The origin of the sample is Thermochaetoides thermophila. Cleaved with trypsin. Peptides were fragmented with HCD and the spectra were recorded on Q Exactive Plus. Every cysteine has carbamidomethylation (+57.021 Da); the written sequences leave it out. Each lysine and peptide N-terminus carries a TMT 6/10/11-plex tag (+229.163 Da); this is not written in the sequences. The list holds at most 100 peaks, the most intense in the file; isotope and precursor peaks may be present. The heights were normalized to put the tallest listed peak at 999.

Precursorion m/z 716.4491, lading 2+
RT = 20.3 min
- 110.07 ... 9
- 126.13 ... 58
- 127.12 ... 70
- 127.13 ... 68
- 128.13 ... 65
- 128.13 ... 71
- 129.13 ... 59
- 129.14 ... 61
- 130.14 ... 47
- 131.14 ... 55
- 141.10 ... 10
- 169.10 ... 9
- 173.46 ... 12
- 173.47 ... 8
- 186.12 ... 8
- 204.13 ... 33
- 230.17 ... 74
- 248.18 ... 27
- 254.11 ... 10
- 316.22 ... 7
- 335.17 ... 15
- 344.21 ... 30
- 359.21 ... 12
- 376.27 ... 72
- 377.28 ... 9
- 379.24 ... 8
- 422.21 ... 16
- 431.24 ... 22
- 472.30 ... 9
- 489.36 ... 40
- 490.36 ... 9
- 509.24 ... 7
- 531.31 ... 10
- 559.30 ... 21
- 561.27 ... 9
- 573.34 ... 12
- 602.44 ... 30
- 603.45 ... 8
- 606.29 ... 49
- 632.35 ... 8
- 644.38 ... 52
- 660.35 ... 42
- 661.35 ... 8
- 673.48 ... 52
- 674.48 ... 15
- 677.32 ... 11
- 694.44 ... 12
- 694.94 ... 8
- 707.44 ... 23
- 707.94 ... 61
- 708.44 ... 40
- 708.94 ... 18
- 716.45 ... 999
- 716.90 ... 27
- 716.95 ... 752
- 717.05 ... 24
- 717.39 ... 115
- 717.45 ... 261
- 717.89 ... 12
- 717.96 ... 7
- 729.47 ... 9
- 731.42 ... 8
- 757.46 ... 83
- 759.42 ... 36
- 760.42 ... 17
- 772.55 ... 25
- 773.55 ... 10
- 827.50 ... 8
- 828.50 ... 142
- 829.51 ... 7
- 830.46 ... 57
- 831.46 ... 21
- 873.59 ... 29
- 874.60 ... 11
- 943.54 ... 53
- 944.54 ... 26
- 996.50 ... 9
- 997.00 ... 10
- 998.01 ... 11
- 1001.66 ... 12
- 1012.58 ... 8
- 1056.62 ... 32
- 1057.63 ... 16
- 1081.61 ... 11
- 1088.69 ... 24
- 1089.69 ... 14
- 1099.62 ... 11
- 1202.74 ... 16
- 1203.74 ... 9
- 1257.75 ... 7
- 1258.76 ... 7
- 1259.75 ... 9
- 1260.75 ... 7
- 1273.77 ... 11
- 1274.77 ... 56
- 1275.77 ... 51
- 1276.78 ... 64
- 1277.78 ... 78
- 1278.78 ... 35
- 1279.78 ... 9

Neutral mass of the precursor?
1430.884 Da. Working: subtract the proton mass 1.00728 from the m/z, then multiply by 2.

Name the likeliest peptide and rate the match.
NSQTVALLK
Chance of being right: 99%

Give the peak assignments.
ion	m/z
reporter	126.13
reporter	127.12
reporter	127.13
reporter	128.13
reporter	128.13
reporter	129.13
reporter	129.14
reporter	130.14
reporter	131.14
cleaved tag	230.17
a1	316.22
b1	344.21
y1	376.27
y1 isotope	377.28
b2	431.24
y2	489.36
y2 isotope	490.36
a3	531.31
b3	559.30
y3	602.44
y3 isotope	603.45
a4	632.35
b4	660.35
b4 isotope	661.35
y4	673.48
y4 isotope	674.48
parent-H2O++	707.44
parent-NH3++	707.94
parent-NH3++ isotope	708.44
parent-NH3++ 2nd isotope	708.94
parent++	716.45
parent++ isotope	716.95
parent++ 2nd isotope	717.45
parent++ 3rd isotope	717.96
a5	731.42
b5	759.42
b5 isotope	760.42
y5	772.55
y5 isotope	773.55
b6	830.46
b6 isotope	831.46
y6	873.59
y6 isotope	874.60
b7	943.54
b7 isotope	944.54
y7	1001.66
b8	1056.62
b8 isotope	1057.63
y8	1088.69
y8 isotope	1089.69

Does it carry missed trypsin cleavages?
None present.